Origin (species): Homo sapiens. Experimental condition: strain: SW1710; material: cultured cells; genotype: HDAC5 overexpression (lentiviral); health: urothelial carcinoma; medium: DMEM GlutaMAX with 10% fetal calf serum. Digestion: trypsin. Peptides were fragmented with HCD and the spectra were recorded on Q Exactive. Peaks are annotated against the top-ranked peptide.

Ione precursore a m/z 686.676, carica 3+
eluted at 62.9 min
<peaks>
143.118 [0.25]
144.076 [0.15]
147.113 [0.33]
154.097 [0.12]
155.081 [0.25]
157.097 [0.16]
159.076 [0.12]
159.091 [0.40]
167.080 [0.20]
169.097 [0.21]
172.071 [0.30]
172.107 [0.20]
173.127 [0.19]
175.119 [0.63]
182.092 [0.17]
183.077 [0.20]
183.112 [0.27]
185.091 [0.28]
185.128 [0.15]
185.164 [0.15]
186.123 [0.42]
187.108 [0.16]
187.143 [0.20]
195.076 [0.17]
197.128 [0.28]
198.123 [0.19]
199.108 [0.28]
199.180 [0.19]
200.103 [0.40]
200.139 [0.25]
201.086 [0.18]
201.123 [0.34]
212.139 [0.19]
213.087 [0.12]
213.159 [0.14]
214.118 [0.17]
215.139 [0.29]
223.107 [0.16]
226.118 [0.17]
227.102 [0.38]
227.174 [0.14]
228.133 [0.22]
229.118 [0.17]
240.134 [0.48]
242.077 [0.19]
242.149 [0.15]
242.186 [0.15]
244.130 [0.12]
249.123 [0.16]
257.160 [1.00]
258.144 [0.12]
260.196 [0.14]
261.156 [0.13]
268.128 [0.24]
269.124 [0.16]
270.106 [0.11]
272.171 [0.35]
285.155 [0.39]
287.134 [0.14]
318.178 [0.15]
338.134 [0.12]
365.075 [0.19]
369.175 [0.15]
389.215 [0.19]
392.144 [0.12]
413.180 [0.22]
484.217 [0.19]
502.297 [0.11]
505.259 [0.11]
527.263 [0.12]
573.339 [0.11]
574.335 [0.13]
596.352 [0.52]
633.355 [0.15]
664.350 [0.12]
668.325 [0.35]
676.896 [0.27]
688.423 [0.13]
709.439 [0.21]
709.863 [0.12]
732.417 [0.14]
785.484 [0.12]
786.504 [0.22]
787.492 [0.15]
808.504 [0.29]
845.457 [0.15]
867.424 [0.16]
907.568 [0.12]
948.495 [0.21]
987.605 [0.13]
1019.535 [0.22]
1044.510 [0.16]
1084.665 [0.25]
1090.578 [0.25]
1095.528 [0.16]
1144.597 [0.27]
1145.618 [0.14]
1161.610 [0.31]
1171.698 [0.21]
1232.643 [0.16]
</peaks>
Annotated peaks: {"144.08": "a1", "147.11": "y1", "159.09": "imm. W", "172.07": "b1", "214.12": "internal AAA", "244.13": "y4-H2O^2", "257.16": "a2", "268.13": "b2-NH3", "285.16": "b2", "413.18": "internal PEW", "484.22": "internal PEWA", "505.26": "y4", "633.36": "y5", "709.86": "y13^2", "732.42": "y6", "948.50": "y8", "1019.54": "y9", "1090.58": "y10", "1161.61": "y11", "1232.64": "y12"}
Rank 1: [Carbamidomethyl]-NLEPEWAAAASEVKEQTK (confidence 85%)
Mods: carbamidomethylation on the N-terminus
Theoretical neutral mass: 2057.0065 Da
Species: Homo sapiens
Neutral mass: 2057.006 Da